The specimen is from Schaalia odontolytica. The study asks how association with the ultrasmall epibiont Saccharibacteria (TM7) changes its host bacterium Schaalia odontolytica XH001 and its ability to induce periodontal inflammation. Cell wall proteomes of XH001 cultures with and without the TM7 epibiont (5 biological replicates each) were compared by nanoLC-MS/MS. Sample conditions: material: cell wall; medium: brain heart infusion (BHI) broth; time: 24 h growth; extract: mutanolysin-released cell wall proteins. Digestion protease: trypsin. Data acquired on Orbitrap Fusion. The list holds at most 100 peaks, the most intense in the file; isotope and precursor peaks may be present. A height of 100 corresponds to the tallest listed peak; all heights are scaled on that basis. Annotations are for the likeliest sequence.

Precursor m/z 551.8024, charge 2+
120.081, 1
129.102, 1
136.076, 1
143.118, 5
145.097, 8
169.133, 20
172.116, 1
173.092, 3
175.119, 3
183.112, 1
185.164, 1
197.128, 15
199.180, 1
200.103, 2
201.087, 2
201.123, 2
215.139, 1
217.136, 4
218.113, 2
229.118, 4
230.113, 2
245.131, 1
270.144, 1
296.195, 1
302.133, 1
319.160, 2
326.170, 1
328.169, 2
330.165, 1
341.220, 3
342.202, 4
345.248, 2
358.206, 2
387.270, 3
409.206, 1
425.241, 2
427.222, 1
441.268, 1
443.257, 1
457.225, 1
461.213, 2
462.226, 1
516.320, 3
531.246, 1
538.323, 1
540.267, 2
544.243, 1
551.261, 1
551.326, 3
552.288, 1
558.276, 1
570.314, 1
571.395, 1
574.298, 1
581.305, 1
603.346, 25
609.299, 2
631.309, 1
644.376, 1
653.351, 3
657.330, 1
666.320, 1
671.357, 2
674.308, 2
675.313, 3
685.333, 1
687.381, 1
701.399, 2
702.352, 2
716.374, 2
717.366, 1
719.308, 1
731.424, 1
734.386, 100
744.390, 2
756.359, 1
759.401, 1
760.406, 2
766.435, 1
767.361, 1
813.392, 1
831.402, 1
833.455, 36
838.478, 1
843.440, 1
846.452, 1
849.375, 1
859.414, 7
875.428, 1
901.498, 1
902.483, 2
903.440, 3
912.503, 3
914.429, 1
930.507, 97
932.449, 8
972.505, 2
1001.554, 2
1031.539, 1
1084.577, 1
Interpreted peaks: 175.119 y1; 387.270 y3; 603.346 y5; 734.386 y6; 833.455 y7; 930.507 y8; 1001.554 y9; 173.092 b2; 270.144 b3; 716.374 y6-H2O; 717.366 y6-NH3; 912.503 y8-H2O; 145.097 a2; 169.133 internal PV-CO; 197.128 internal PV; 328.169 internal PVM; 330.165 internal SEI; 342.202 internal EIV; 544.243 internal PVMSE; 657.330 internal PVMSEI
Peptide: TAPVMSEIVR (firm)
Mods: none
Elemental formula: C47H83N13O15S
Precursor mass error: +4.5 ppm
Share of listed intensity explained: 71%
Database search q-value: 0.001
Species: Schaalia odontolytica